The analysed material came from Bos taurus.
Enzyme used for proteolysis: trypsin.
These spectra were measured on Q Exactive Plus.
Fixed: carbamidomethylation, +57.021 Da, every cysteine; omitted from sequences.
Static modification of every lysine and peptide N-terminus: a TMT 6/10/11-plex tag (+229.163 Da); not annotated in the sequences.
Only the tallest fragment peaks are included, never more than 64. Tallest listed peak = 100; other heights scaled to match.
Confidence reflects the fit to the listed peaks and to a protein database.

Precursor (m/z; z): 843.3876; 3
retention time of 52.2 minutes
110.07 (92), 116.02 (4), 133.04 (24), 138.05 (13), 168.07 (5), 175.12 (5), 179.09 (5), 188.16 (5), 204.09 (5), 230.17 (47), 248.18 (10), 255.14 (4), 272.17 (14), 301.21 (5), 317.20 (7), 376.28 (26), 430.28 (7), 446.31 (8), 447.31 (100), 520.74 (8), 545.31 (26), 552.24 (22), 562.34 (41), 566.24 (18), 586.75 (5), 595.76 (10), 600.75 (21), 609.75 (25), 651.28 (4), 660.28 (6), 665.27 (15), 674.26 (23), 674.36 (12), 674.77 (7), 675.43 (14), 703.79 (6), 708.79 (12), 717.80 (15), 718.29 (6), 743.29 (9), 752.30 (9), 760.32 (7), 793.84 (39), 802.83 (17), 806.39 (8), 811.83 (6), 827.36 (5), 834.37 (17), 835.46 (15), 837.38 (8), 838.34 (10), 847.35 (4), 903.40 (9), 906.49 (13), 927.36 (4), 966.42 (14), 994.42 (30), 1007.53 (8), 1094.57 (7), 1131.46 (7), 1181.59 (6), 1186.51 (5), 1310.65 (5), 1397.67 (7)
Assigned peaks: y2 = 447.31; H immonium = 110.07; whole tag = 230.17; y3 = 562.34; b6 = 994.42; b3 = 545.31; y1 = 376.28; b8 2+ = 609.75; C(cam) immonium = 133.04; b8-H2O 2+ = 600.75; b7 2+ = 566.24; b5 = 834.37; b12-H2O 2+ = 802.83; b9-H2O 2+ = 665.27; y5 = 835.46; b10 2+ = 717.80; y4 = 675.43; a6 = 966.42; y6 = 906.49; b4 = 674.36; b10-H2O 2+ = 708.79; b13-H2O 2+ = 838.34; b11-H2O 2+ = 752.30; a5 = 806.39; precursor-H2O 3+ = 837.38; y7 = 1007.53; y11 = 1397.67; b7 = 1131.46; y8 = 1094.57; b2 = 430.28; b1 = 317.20; b12 2+ = 811.83; y9 = 1181.59; y10 = 1310.65; b14 2+ = 927.36; b13 2+ = 847.35
Proposed peptide: SLDECCHSESSTACLN(deam)AK (99%)
PTMs: deamidation on N16; Theoretical neutral mass: 2527.1395 Da; Share of listed intensity explained: 73%; Observed mass: 2527.141 Da